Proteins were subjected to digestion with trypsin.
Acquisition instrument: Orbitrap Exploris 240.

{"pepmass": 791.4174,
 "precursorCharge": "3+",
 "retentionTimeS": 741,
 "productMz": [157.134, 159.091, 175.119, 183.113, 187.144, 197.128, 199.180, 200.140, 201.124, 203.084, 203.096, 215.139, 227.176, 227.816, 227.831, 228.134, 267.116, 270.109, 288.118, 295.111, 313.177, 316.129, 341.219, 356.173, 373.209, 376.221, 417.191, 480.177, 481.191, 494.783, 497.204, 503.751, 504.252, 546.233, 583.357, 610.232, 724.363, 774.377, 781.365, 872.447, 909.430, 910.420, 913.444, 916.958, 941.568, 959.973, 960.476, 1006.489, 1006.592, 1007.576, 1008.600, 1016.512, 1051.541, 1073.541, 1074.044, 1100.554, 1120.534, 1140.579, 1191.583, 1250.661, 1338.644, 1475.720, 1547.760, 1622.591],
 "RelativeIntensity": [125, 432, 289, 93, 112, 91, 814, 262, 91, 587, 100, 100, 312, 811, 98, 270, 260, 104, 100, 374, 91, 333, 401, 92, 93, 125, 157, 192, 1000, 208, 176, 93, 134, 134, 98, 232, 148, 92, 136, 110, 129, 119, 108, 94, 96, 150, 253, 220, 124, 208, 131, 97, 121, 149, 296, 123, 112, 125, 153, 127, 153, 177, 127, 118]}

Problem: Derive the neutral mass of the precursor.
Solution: With 1.00728 as the proton mass, (m/z − 1.00728) × 3 = 2371.230 Da.

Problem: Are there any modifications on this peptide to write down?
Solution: No, none.

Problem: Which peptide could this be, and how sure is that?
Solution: IINISSVVAHFANPGQANYSAAK, 0.99

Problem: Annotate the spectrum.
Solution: 376.221 = y4, 724.363 = y7 +ANY, 909.430 = y9 +GQ, 1006.489 = y10 +P, 503.751 = y10^2, 1120.534 = y11 +N, 1191.583 = y12 +A, 1338.644 = y13 +F, 1475.720 = y14 +H, 959.973 = y19^2, 1016.512 = y20^2 +I, 1073.541 = y21^2 +N, 227.176 = b2 +II, 341.219 = b3 +N, 200.140 = y2-H2O, 201.124 = y2-NH3, 199.180 = a2, 356.173 = AHF internal, 373.209 = SSVV internal, 960.476 = y19^2 M+1, 1074.044 = y21^2 M+1

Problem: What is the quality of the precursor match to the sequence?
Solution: The calculated value is m/z 791.4168, and the resulting error is +0.8 ppm.

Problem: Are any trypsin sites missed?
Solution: It has none.

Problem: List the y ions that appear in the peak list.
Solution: y4, y7, y9, y10, y11, y12, y13, y14, y19, y20 and y21.

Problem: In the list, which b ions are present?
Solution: b2 and b3.